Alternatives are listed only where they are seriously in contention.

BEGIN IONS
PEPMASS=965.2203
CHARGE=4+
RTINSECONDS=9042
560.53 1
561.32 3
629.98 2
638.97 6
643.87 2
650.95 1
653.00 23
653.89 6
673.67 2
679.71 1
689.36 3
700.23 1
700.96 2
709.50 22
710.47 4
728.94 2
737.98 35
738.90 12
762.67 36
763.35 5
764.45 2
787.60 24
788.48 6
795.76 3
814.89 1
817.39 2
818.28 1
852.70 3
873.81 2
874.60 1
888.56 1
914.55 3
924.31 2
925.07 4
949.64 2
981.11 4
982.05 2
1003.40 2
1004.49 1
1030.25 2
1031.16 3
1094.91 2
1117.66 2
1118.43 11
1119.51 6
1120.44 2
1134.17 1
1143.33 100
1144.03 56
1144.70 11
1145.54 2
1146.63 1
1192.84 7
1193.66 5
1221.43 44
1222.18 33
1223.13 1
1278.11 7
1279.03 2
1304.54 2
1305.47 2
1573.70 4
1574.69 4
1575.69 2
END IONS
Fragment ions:
561.32	b3
653.00	b9^2
689.36	b4
709.50	b10^2
737.98	b11^2
762.67	y20^3
787.60	b12^2
817.39	b5
818.28	b5 M+1
873.81	y15^2
924.31	y16^2
981.11	y17^2
1003.40	b7
1004.49	b7 M+1
1118.43	b8
1119.51	b8 M+1
1143.33	y20^2
1144.03	y30^3
1192.84	y21^2
1221.43	y22^2
1304.54	b9
1573.70	b12
1574.69	b12 M+1
Sequence: (+229.16)-EAMQQADDWLGVPQVITPEEIIHPDVDEHSVM - confident, 99%
Modified residues: a TMT 6/10/11-plex tag on the N-terminus; Formula: C166[13C]4H262N41[15N]O56S2; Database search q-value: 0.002; Species: Homo sapiens; Cleavage: one end was not made by the enzyme

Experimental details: The biological source of the sample is Homo sapiens. The sample: fraction: 17. Protease: trypsin. MS/MS on Orbitrap Fusion Lumos, fragmentation by CID. Fragment m/z values are accurate only to about 0.5.